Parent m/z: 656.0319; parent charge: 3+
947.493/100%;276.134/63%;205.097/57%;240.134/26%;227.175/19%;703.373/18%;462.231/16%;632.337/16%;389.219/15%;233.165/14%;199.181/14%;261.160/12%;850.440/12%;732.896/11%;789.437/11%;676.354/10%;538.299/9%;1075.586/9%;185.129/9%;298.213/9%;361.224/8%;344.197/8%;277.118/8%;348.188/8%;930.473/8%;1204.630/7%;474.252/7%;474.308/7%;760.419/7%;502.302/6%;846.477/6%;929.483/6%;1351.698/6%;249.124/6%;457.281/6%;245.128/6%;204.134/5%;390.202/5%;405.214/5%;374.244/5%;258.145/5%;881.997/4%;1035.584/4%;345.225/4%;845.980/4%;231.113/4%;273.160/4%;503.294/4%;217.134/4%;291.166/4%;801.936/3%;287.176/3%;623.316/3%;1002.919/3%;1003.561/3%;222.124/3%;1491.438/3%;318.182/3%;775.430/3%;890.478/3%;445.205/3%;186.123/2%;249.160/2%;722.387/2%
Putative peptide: GFALLLFEKPFAGINGSGK
Est. probability: 99%
Formula: C94H144N22O24 | Calculated monoisotopic mass: 1965.0724 Da | Explained intensity: 88% | Bond coverage: 15 of 18 | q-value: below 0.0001 | Source protein: Glutamine synthetase (glnA, Q8KCK4) | Observed mass: 1965.074 Da
Marked peaks: 185.129 (int AL); 186.123 (y2-H2O); 199.181 (int LL-CO); 204.134 (y2); 205.097 (b2); 217.134 (int PF-CO); 227.175 (int LL); 233.165 (int LF-CO); 240.134 (int EK-H2O); 245.128 (int PF); 249.124 (int FE-CO); 258.145 (int EK); 261.160 (int LF); 276.134 (b3); 277.118 (int FE); 291.166 (y3); 298.213 (int ALL); 348.188 (y4); 361.224 (a4); 374.244 (int LLF); 389.219 (b4); 390.202 (int LFE); 405.214 (int FEK); 445.205 (y5-NH3); 462.231 (y5); 474.252 (y10²⁺); 474.308 (a5); 502.302 (b5); 538.299 (y11²⁺); 632.337 (y7); 676.354 (y13²⁺); 703.373 (y8); 732.896 (y14²⁺); 789.437 (y15²⁺); 845.980 (y16²⁺); 846.477 (y16²⁺ isotope); 850.440 (y9); 929.483 (y10-H2O); 930.473 (y10-NH3); 947.493 (y10); 1075.586 (y11); 1204.630 (y12); 1351.698 (y13)

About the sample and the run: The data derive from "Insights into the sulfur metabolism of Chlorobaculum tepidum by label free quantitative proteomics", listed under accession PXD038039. Species of origin: Chlorobaculum tepidum TLS. Sample conditions: material: whole cell lysate; time: 40 hours post incubation. Peptides were produced with trypsin as the protease. The experiment used HCD for fragmentation.